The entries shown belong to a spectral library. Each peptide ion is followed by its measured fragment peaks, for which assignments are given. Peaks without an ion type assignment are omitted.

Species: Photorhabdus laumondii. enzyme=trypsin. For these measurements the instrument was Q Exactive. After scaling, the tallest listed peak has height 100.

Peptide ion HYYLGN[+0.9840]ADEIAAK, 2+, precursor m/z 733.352
102.055,3% = imm E|110.072,77% = imm H|129.103,14% = y1-H2O|130.087,8% = y1-NH3|136.076,8% = imm Y|147.113,19% = y1|200.140,3% = y2-H2O|201.124,3% = y2-NH3|218.150,19% = y2|245.077,3% = DE internal|
273.135,67% = a2|289.187,22% = y3|299.139,7% = YY-CO internal|301.130,100% = b2|327.133,6% = YY internal|358.161,2% = DEI internal|359.120,2% = GN[+0.9840]AD internal|402.272,10% = y4|410.685,1% = b7++|429.199,2% = ADEI internal|
431.141,1% = N[+0.9840]ADE internal|440.218,1% = YYL internal|446.183,27% = b3-H2O|464.193,22% = b3|468.200,2% = b8++|531.315,9% = y5|532.720,4% = b9++|549.282,4% = a4|577.278,14% = b4|589.265,1% = b10++|
634.297,5% = b5|635.291,2% = b5 isotope|646.342,3% = y6|717.378,18% = y7|724.346,12% = precursor-H2O++|749.328,7% = b6|832.404,11% = y8|889.426,32% = y9|935.391,7% = b8|1002.510,26% = y10|
1036.448,1% = a9|1046.429,2% = b9-H2O|1064.433,20% = b9|1147.567,2% = y11-H2O|1148.553,2% = y11-NH3|1149.528,2% = a10|1159.500,1% = b10-H2O|1165.574,57% = y11|1177.518,7% = b10|1248.559,8% = b11|
1319.595,5% = b12|1328.640,18% = y12
How sure: 99%

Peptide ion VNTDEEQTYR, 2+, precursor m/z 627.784
87.056,7% = imm N|88.040,3% = imm D|101.071,3% = imm Q|102.056,6% = imm E|136.076,2% = imm Y|175.119,25% = y1|186.124,22% = a2|188.104,7% = NT-CO internal|197.093,27% = b2-NH3|198.089,2% = NT-H2O internal|
199.071,2% = TD-H2O internal|214.119,61% = b2|216.098,14% = NT internal|217.083,4% = TD internal|297.155,3% = b3-H2O|298.141,3% = b3-NH3|315.167,10% = b3|321.157,2% = y2-NH3|331.127,2% = NTD internal|338.181,12% = y2|
413.169,3% = b4-NH3|439.229,19% = y3|512.226,9% = y8-H2O++|521.228,3% = y8++|549.276,2% = y4-H2O|550.263,4% = y4-NH3|567.296,23% = y4|568.290,11% = y4 isotope|569.245,30% = y9-H2O++|618.784,3% = precursor-H2O++|
619.275,11% = precursor-NH3++|678.325,3% = y5-H2O|696.333,38% = y5|807.365,10% = y6-H2O|825.373,51% = y6|922.390,6% = y7-H2O|940.402,52% = y7|1023.432,8% = y8-H2O|1041.449,100% = y8|1137.476,3% = y9-H2O|
1138.469,13% = y9-NH3|1155.501,22% = y9
How sure: 99%